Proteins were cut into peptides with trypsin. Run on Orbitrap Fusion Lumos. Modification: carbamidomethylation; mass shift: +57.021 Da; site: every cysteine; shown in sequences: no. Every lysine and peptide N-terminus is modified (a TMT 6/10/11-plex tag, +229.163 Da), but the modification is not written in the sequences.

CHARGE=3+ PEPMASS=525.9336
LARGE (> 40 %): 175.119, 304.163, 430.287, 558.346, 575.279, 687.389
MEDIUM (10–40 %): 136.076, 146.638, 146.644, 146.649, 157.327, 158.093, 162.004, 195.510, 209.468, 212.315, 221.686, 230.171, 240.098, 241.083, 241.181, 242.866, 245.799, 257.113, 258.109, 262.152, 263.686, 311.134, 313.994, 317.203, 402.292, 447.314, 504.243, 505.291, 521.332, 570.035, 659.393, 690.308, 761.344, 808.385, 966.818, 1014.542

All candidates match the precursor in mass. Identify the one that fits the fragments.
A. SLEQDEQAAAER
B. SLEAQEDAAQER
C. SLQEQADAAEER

C

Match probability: 99%
Peak annotations:
* 158.093 = y1-NH3+
* 175.119 = y1+
* 230.171 = whole tag
* 240.098 = int QE-H2O
* 258.109 = int QE
* 304.163 = y2+
* 317.203 = b1+
* 402.292 = a2+
* 430.287 = b2+
* 504.243 = y4+
* 558.346 = b3+
* 575.279 = y5+
* 659.393 = a4+
* 687.389 = b4+
* 690.308 = y6+
* 761.344 = y7+